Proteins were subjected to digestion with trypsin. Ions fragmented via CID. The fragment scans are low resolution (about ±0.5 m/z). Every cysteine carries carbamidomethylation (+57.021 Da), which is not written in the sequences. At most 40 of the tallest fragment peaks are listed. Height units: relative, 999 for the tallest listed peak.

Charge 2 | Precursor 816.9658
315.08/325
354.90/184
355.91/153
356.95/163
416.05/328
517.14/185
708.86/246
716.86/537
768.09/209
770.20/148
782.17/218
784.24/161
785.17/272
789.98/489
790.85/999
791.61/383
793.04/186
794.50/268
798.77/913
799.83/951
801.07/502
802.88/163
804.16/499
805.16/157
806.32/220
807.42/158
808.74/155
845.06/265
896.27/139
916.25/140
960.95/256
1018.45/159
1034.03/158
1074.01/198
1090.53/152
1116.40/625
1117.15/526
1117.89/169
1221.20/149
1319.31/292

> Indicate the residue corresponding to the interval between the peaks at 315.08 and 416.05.
They sit 100.97 apart, and that matches threonine (T) (residue mass 101.05).

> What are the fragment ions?
315.08 = y3, 416.05 = y4, 517.14 = y5, 716.86 = y13++, 770.20 = b7-H2O, 808.74 = p-NH3++, 916.25 = b8, 1116.40 = b10

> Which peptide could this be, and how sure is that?
* SIIVDFIQSLTTPAK | 0.99

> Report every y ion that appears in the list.
y3, y4, y5 and y13.

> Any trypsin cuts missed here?
Zero.